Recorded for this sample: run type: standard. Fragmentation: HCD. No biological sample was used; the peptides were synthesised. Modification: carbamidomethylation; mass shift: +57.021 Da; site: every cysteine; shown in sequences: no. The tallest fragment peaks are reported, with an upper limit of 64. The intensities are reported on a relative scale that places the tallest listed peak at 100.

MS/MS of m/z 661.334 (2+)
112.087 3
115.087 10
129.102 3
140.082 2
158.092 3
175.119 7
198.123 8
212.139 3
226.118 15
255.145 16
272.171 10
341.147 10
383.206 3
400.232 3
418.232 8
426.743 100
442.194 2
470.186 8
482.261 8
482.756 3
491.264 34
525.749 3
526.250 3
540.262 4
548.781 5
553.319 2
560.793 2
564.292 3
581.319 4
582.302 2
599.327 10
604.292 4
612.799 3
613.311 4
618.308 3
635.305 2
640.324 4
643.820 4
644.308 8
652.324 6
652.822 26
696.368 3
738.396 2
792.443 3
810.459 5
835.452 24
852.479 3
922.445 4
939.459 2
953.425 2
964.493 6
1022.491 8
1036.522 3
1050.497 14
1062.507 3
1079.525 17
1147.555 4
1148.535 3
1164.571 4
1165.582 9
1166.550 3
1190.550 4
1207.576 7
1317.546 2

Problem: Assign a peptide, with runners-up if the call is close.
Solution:
1. PQDEPRAQQPR, 99%

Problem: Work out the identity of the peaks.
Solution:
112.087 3 immonium R-NH3
115.087 10 unassigned
129.102 3 unassigned
140.082 2 unassigned
158.092 3 y1-NH3
175.119 7 y1
198.123 8 a2
212.139 3 unassigned
226.118 15 b2
255.145 16 y2-NH3
272.171 10 y2
341.147 10 b3
383.206 3 y3-NH3
400.232 3 y3
418.232 8 y7-NH3^2
426.743 100 y7^2
442.194 2 a4
470.186 8 b4
482.261 8 y8-H2O^2
482.756 3 y8-NH3^2
491.264 34 y8^2
525.749 3 b9^2
526.250 3 b9^2 iso1
540.262 4 y9-NH3^2
548.781 5 y9^2
553.319 2 unassigned
560.793 2 unassigned
564.292 3 unassigned
581.319 4 internal-PRAQQ
582.302 2 y5-NH3
599.327 10 y5
604.292 4 y10-NH3^2
612.799 3 y10^2
613.311 4 unassigned
618.308 3 unassigned
635.305 2 unassigned
640.324 4 unassigned
643.820 4 unassigned
644.308 8 unassigned
652.324 6 p-H2O^2
652.822 26 p-NH3^2
696.368 3 unassigned
738.396 2 y6-NH3
792.443 3 unassigned
810.459 5 unassigned
835.452 24 y7-NH3
852.479 3 y7
922.445 4 b8
939.459 2 unassigned
953.425 2 unassigned
964.493 6 y8-NH3
1022.491 8 unassigned
1036.522 3 unassigned
1050.497 14 b9
1062.507 3 unassigned
1079.525 17 y9-NH3
1147.555 4 b10
1148.535 3 unassigned
1164.571 4 unassigned
1165.582 9 unassigned
1166.550 3 unassigned
1190.550 4 unassigned
1207.576 7 y10-NH3
1317.546 2 unassigned

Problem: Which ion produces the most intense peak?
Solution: The identity of the m/z 426.743 peak is y7^2: the last 7 residues (PRAQQPR), charge 2+.